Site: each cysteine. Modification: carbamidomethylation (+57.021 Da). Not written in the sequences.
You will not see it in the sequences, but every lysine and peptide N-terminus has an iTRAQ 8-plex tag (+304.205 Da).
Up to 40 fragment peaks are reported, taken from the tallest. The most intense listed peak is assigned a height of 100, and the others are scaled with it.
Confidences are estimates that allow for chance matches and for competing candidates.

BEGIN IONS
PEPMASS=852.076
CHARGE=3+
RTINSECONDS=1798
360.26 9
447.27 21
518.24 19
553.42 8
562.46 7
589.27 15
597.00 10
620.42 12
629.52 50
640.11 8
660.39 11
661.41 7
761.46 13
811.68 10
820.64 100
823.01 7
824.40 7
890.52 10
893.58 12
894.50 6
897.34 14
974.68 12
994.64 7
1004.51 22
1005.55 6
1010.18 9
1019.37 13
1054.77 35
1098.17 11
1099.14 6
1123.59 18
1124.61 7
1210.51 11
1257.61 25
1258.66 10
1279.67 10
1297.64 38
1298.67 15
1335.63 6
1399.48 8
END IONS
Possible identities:
* ASVDSETESSPGVNETAAASGQR, secure, 99%
Molecular formula: C95[13C]7H168N31[15N]O44
Matched intensity: 72%
Bond coverage: 14 of 22
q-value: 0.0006
Protein: mRNA cap guanine-N(7) methyltransferase (Rnmt, Q5U2U7)
Stretches of unproven order: A1-V3, D4-E6, P11-V13, G21-R23
Labelled peaks: y3 +GQR (360.26), y4 +S (447.27), y5 +A (518.24), y6 +A (589.27), y7 +A (660.39), y8 +T (761.46), y9 +E (890.52), y10 +N (1004.51), y13 +PGV (1257.61), y13^2 (629.52), b3 +ASV (562.46), b6 +DSE (893.58), b7 +T (994.64), b8 +E (1123.59), b9 +S (1210.51), b10 +S (1297.64), b15^2 (897.34), b18^2 +TAA (1019.37), b19^2 +A (1054.77), b20^2 +S (1098.17), y13-H2O^2 (620.42), b10-H2O (1279.67), b17-H2O^2 (974.68), b18-H2O^2 (1010.18), b6 M+1 (894.50), y10 M+1 (1005.55), b8 M+1 (1124.61), y13 M+1 (1258.66), b10 M+1 (1298.67)

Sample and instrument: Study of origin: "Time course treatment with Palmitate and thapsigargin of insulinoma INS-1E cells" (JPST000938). The analysed material came from Rattus rattus. Conditions of this sample: material: INS-1E insulinoma cells; strain: INS-1E. Cleavage enzyme: trypsin. How were the spectra acquired? On LTQ Orbitrap Velos, using CID. Fragment m/z values are accurate only to about 0.5.